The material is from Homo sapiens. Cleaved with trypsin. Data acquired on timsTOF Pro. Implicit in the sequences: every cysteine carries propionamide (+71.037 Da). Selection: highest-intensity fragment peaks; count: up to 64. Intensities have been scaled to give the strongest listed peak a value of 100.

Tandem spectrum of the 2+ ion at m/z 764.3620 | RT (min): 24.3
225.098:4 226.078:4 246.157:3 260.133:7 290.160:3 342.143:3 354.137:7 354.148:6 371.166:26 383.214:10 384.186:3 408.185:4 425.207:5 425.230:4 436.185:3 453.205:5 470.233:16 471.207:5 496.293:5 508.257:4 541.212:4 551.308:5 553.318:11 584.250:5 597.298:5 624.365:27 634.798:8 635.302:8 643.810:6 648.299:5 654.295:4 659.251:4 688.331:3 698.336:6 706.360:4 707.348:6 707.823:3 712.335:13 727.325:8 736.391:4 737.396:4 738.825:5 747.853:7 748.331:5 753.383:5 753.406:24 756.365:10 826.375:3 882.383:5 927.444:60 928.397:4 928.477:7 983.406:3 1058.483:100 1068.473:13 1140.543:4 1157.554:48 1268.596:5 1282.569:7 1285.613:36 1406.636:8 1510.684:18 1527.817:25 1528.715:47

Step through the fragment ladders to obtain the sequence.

The precursor, m/z 764.3620 with charge state 2+, has neutral mass 1526.709 Da.

Here is the y series, read from the C-terminus and starting from water plus a proton (19.018):
y2 246.157: +227.139 = a mass that would fit A + R, or L/I + N, or Q + V
y3 383.214: +137.057 = H
y4 496.293: +113.079 = L/I
y5 553.318: +57.025 = G
y6 624.365: +71.047 = A
y7 753.406: +129.041 = E
y8 927.444: +174.038 = C(+71.04)
y9 1058.483: +131.039 = M
y10 1157.554: +99.071 = V
y11 1285.613: +128.059 = Q
Difference between MH+ and the last y ion: 242.10 = a mass that would fit N + Q

From a start of one proton (1.007), the b ions read from the N-terminal end:
b(n) 371.166: +370.159 = a gap (residues unknown)
b(n) 470.233: +99.067 = V
b(n) 1282.569: +812.336 = a gap (residues unknown)
Remainder from the last b ion to MH+ minus water: 227.14 = a mass that would fit A + R, or L/I + N, or Q + V

Together the steps give {242.10}QVMCEAGLH{227.139}, with each open stretch written as its mass. Any L could be I.

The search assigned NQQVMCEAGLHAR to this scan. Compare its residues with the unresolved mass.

Gap 242.10 -> NQ (242.102)
Gap 227.139 -> AR (227.138)
The peptide's calculated mass is 1526.708 Da.

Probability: 99%
Matched peaks: 225.098 is b2-H2O, 226.078 is b2-NH3, 246.157 is y2, 354.137 is b3-NH3, 371.166 is b3, 383.214 is y3, 453.205 is b4-NH3, 470.233 is b4, 496.293 is y4, 553.318 is y5, 584.250 is b5-NH3, 624.365 is y6, 634.798 is y11-NH3 2+, 635.302 is y11-NH3 2+ M+1, 698.336 is y12-H2O 2+, 707.348 is y12 2+, 753.406 is y7, 927.444 is y8, 1058.483 is y9, 1140.543 is y10-NH3, 1157.554 is y10, 1268.596 is y11-NH3, 1282.569 is b11, 1285.613 is y11